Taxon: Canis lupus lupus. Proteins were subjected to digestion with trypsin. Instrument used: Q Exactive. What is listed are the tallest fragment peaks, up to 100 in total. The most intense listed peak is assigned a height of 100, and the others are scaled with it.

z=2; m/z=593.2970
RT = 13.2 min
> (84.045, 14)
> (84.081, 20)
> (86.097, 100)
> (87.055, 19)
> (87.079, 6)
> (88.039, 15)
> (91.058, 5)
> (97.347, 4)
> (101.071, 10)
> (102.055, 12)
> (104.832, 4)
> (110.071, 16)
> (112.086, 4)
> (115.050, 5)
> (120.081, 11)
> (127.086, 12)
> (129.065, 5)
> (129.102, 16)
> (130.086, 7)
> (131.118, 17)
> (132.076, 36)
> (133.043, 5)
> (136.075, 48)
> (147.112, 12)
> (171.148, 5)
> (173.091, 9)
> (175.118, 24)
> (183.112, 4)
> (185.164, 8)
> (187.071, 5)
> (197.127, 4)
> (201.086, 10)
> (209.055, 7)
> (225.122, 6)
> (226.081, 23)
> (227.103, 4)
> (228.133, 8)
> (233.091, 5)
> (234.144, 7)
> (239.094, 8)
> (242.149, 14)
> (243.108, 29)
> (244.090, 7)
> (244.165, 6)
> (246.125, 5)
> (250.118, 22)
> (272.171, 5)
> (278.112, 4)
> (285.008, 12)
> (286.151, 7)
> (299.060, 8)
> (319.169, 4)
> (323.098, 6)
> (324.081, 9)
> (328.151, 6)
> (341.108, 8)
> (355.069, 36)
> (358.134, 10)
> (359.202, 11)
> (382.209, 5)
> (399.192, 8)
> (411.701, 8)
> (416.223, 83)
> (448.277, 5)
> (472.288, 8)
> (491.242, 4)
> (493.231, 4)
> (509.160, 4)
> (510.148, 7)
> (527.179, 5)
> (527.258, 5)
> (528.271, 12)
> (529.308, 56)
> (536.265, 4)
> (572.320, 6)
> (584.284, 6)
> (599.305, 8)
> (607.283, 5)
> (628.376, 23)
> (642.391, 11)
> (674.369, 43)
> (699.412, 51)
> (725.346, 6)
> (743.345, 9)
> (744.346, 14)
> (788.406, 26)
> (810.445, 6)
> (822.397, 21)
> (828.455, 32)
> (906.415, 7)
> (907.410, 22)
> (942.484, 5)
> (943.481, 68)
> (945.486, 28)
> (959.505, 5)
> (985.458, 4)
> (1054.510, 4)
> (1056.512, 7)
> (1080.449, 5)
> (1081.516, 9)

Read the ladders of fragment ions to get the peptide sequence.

Precursor m/z = 593.2970, charge = 2+, neutral mass = 1184.579 Da.

Stepping through the y ions from the C-terminus, beginning from water plus a proton (19.018):
y1 175.118: +156.100 = R
y3 319.169: +144.051 = tentatively G + S, order unknown
y4 416.223: +97.054 = P
y5 529.308: +113.085 = L/I
y6 642.391: +113.083 = L/I
y7 699.412: +57.021 = G
y8 828.455: +129.043 = E
y9 943.481: +115.026 = D
How far from the last y ion to MH+? 242.11 = tentatively N + Q, order unknown

Series: b; read from: N-terminus; start: a proton (1.007):
b2 243.108: +242.101 = tentatively N + Q, order unknown
b3 358.134: +115.026 = D

So far the sequence reads (242.101 Da)DEGLLP(144.051 Da)R, with masses in place of the unread parts. L is written for L/I.

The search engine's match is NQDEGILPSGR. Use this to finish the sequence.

242.101 Da is NQ, whose residues add up to 242.102.
144.051 Da is SG, whose residues add up to 144.053.
The peptide's calculated mass is 1184.579 Da.

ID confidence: 99%
Fragment annotation:
y1 175.118
y3 319.169
y4 416.223
y5 529.308
y6 642.391
y7 699.412
y8 828.455
y9 943.481
b2 243.108
b3 358.134
y8-H2O 810.445
y10-NH3 1054.510
b2-NH3 226.081
b3-NH3 341.108
a1 87.055
precursor-H2O 2+ 584.284
immonium E-H2O 84.045
immonium L/I 86.097
immonium D 88.039
immonium Q 101.071
immonium E 102.055
immonium R-NH3 112.086